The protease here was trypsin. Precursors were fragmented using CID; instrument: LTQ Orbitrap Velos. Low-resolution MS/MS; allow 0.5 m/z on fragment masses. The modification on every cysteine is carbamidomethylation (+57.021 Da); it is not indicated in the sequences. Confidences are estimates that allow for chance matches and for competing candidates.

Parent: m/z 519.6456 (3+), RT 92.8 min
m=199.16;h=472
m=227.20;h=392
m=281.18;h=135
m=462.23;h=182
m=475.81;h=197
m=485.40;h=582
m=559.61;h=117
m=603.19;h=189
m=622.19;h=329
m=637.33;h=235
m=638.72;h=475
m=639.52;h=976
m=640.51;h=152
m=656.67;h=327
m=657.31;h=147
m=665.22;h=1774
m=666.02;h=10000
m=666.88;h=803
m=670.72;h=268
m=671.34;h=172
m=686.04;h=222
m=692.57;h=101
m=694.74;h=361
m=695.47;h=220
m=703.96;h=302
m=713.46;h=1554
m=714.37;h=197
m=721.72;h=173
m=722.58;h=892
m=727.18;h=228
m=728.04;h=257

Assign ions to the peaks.
713.46 is y6+, 666.02 is y12++, 722.58 is y13++ +L, 227.20 is b2+ +IL, 638.72 is b12++, 639.52 is y5-NH3+, 695.47 is y6-H2O+, 640.51 is y5-NH3+ iso1, 714.37 is y6+ iso1

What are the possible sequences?
* ILSGR[+10.0083]PPLGFLNPR[+10.0083] - almost certain, 99%

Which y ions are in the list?
y6, y12 and y13.

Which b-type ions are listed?
b2 and b12.